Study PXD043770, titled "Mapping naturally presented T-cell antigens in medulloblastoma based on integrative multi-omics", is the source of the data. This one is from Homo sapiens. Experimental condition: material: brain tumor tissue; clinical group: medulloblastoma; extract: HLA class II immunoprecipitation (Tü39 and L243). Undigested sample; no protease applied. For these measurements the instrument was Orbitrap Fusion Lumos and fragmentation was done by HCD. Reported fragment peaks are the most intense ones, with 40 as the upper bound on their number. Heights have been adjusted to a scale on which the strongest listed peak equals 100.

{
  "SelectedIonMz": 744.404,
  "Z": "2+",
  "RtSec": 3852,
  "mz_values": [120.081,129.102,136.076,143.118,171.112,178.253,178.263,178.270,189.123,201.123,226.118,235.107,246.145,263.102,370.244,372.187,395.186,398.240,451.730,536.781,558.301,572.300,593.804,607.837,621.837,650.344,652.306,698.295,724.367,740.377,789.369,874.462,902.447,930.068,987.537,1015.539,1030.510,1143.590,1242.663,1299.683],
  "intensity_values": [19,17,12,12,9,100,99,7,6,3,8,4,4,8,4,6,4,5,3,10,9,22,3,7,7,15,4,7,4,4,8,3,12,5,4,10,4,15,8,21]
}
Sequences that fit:
- FDNKFHIIGAVGIG (prob. 99%)
PTMs: none
Elemental formula: C70H106N18O18
Explained intensity: 37%
Bond coverage: 9 of 13
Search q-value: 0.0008
Source protein: CD9 antigen (CD9, P21926)
Residues: 189-202
Precursor neutral mass: 1486.793 Da
What each peak is: imm F (120.081) | y2-H2O (171.112) | y2 (189.123) | a2 (235.107) | y3 (246.145) | b2 (263.102) | b7++ (451.730) | b9++ (536.781) | b10++ (572.300) | b11++ (621.837) | b12++ (650.344) | b5 (652.306) | b6 (789.369) | a7 (874.462) | b7 (902.447) | a8 (987.537) | b8 (1015.539) | b10 (1143.590) | b11 (1242.663) | b12 (1299.683)